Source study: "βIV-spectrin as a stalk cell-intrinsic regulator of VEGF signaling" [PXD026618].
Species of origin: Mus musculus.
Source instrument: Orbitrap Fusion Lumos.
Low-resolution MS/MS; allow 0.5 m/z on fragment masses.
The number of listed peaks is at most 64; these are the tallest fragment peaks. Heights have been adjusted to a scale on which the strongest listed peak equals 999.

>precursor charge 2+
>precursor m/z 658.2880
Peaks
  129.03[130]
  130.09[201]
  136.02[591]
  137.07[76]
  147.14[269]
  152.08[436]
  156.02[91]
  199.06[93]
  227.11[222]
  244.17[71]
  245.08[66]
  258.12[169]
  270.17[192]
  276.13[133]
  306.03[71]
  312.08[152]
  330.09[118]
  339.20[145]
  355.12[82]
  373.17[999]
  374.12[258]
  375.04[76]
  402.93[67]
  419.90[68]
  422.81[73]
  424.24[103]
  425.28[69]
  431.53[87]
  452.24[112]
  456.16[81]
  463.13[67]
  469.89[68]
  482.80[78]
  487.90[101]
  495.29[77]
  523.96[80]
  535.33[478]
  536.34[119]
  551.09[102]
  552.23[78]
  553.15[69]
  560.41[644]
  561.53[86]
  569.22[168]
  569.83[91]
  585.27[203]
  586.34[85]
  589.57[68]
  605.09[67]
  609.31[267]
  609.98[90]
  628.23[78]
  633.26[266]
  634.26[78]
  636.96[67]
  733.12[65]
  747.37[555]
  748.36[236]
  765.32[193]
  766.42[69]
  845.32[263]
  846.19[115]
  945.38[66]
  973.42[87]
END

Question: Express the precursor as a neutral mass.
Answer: Evaluating 2 × (m/z − 1.00728) gives 1314.561 Da.

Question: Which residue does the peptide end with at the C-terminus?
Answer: K, lysine.

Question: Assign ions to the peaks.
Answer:
147.14	y1 +K
276.13	y2 +E
373.17	y3 +P
585.27	y5 +PD
523.96	y8++ +S[+79.9663]LT[+79.9663]
270.17	b2 +RL
130.09	y1-NH3
258.12	y2-H2O
339.20	b3-H3PO4
452.24	b4-H3PO4
633.26	b5-H3PO4
845.32	b7-H3PO4
129.03	a1 or y1-H2O
609.31	precursor-H3PO4++
374.12	y3 isotope
586.34	y5 isotope
634.26	b5-H3PO4 isotope
846.19	b7-H3PO4 isotope

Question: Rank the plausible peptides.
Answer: RLS[+79.9663]LT[+79.9663]PDPEK - secure